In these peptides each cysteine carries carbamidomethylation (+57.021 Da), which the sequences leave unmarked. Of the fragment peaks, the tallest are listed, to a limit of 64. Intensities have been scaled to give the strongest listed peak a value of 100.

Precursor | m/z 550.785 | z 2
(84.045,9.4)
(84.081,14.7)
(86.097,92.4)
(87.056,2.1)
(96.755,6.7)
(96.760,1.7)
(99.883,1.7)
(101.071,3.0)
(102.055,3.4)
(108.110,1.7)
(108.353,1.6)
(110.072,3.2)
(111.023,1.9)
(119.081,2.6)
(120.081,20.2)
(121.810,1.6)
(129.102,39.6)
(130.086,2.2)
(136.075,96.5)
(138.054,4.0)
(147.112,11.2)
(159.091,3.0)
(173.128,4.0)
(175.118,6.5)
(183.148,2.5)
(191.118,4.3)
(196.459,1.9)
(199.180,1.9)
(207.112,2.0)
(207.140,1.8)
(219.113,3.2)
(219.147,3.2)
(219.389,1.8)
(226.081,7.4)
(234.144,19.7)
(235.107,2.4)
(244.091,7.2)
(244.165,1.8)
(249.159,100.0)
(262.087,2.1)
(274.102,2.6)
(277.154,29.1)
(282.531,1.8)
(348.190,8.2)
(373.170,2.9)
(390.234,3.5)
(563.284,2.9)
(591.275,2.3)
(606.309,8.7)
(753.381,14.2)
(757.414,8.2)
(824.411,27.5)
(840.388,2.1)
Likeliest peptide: LYAFSEGVKS (high)
Modifications: none | Formula: C51H77N11O16 | Matched intensity: 76% | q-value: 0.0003
Ions assigned: {"immonium E-H2O": 84.045, "immonium K-NH3": 84.081, "immonium L/I": 86.097, "immonium E": 102.055, "immonium F": 120.081, "immonium Y": 136.075, "internal AF-CO": 191.118, "internal YA-CO": 207.112, "internal AF": 219.113, "y2": 234.144, "internal YA": 235.107, "a2": 249.159, "internal SEG": 274.102, "b2": 277.154, "b3": 348.190, "internal SEGV": 373.170, "y4": 390.234, "y6": 606.309, "y7": 753.381, "y8": 824.411}

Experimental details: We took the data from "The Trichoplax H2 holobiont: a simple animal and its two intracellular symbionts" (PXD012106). This sample is of Trichoplax sp. H2 origin. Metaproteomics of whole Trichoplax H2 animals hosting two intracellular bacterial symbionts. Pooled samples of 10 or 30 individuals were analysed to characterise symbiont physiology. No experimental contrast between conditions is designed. The sample: material: whole animals. Enzymatic digestion was performed using trypsin. Instrument: Q Exactive (fragmentation by HCD).